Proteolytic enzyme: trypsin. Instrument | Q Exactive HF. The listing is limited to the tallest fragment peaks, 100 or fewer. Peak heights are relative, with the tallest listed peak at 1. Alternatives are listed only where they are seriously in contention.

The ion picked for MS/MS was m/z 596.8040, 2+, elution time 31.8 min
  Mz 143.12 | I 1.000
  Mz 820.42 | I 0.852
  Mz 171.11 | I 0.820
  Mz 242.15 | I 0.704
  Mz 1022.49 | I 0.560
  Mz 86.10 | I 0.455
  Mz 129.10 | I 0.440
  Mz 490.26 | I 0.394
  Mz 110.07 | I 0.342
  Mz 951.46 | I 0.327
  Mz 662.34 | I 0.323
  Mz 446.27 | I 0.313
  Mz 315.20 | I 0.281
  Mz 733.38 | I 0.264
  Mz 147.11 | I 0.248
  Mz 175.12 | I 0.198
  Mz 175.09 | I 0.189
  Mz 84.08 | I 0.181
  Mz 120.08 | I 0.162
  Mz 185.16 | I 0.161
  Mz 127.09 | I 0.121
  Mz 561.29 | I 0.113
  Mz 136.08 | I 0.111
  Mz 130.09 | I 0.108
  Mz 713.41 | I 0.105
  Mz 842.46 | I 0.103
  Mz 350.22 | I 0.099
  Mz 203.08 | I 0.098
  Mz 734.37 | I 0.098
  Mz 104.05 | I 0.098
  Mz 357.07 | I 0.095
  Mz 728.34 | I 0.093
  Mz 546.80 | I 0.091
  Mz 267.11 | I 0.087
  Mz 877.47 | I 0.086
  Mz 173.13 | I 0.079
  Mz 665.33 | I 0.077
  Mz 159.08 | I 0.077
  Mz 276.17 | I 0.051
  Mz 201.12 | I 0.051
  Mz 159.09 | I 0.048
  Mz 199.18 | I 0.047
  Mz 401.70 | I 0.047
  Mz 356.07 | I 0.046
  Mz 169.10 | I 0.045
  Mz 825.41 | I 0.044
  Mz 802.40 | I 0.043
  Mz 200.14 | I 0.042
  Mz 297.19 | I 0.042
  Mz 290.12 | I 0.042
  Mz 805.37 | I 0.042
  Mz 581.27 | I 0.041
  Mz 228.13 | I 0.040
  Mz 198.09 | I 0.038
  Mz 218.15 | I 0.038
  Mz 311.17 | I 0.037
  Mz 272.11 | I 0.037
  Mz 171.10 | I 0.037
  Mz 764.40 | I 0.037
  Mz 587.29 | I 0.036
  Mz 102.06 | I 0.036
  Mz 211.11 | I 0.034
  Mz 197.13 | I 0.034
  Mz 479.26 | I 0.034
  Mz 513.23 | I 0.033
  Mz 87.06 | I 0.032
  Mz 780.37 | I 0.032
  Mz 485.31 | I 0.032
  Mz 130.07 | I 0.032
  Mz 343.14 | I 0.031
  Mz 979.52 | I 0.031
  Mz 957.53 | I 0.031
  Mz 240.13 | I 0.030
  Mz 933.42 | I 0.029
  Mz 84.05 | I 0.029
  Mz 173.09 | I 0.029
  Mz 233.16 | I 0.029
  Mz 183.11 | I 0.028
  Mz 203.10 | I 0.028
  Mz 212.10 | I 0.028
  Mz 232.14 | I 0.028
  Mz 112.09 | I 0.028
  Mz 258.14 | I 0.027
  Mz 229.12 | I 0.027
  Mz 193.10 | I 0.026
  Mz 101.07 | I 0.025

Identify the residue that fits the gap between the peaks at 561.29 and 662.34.
A difference of 101.05 is observed; it matches threonine (T), residue mass 101.05.

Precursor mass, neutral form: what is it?
M = (m/z − 1.00728) × 2 = 1191.593 Da.

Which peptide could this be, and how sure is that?
1) AVAMSATDGLTR | confident

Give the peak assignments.
86.10 [immonium L/I], 104.05 [immonium M], 112.09 [immonium R-NH3], 143.12 [a2], 159.08 [int. SA], 171.11 [b2], 173.09 [int. AT], 175.09 [int. AM-CO], 175.12 [y1], 203.08 [int. AM], 242.15 [b3], 272.11 [int. AMS-H2O], 276.17 [y2], 290.12 [int. AMS], 401.70 [y8-H2O^2], 446.27 [y4], 561.29 [y5], 662.34 [y6], 733.38 [y7], 802.40 [y8-H2O], 820.42 [y8], 951.46 [y9], 1022.49 [y10]

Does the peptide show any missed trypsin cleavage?
None were missed.